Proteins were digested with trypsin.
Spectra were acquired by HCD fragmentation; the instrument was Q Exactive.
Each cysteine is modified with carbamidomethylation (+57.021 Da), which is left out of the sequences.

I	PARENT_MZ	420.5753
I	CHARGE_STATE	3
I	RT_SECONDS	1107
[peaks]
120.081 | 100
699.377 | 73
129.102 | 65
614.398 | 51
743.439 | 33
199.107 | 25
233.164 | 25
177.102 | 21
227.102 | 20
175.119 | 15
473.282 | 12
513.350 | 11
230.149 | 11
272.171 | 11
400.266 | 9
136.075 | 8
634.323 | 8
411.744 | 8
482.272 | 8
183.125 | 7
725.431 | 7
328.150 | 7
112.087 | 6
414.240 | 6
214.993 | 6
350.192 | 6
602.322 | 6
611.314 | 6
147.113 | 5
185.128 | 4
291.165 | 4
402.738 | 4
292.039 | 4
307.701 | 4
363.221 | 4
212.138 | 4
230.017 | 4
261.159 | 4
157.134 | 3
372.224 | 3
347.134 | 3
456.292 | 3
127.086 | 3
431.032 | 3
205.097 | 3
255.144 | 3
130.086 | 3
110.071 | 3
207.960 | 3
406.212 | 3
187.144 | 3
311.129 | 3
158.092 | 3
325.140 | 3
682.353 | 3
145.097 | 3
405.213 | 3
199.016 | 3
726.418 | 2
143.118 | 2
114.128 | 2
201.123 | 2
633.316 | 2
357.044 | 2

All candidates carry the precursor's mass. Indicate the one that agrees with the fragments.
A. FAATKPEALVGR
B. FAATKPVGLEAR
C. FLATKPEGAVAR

The peptide is FLATKPEGAVAR (C). Matches among the b and y ions: 1 for A, 1 for B and 7 for C.

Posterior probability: 99%
Ion assignments:
m/z 175.119: y1
m/z 473.282: y5
m/z 602.322: y6
m/z 699.377: y7
m/z 350.192: y7²⁺
m/z 414.240: y8²⁺
m/z 261.159: b2
m/z 158.092: y1-NH3
m/z 682.353: y7-NH3
m/z 272.171: b5-H2O²⁺
m/z 233.164: a2
m/z 112.087: immonium R-NH3
m/z 120.081: immonium F